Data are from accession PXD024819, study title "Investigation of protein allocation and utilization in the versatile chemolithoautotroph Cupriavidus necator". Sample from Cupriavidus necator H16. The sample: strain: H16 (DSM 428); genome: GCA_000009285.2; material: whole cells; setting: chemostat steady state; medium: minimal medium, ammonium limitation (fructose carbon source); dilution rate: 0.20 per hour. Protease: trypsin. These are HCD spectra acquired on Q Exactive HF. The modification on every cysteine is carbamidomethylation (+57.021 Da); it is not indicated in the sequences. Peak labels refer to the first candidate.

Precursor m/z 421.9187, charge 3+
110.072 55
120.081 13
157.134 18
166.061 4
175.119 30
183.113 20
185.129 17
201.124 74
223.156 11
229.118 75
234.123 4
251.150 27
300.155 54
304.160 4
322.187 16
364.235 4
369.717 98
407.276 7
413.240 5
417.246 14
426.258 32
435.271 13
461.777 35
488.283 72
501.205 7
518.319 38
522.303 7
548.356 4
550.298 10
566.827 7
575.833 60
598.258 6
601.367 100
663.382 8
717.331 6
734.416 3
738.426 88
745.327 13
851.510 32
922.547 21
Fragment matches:
| m/z | ion |
|---|---|
| 175.119 | y_1 |
| 304.160 | y_2 |
| 417.246 | y_3 |
| 488.283 | y_4 |
| 601.367 | y_5 |
| 738.426 | y_6 |
| 369.717 | y_6^2 |
| 851.510 | y_7 |
| 426.258 | y_7^2 |
| 922.547 | y_8 |
| 461.777 | y_8^2 |
| 518.319 | y_9^2 |
| 575.833 | y_10^2 |
| 229.118 | b_2 |
| 413.240 | b_4 |
| 663.382 | b_6 |
| 566.827 | y_10-18^2 |
| 201.124 | a_2 |
| 157.134 | int(LA-28) |
| 185.129 | int(LA) |
| 223.156 | int(LH-28) |
| 251.150 | int(LH) |
| 300.155 | int(DLA) |
| 322.187 | int(ALH) |
| 364.235 | int(LHL) |
| 435.271 | int(LALH) |
| 110.072 | imm H |
Best hit: IDLALHLALER
Confidence: 99%
Other candidates: none in contention
Modifications: none
Chemical formula: C57H98N16O16
Calculated monoisotopic mass: 1262.7347 Da
Precursor mass error: -0.3 ppm
Matched intensity: 91%
Protein match: Hydrogenase maturation factor HypD (hypD, P31903)
Location: 74-84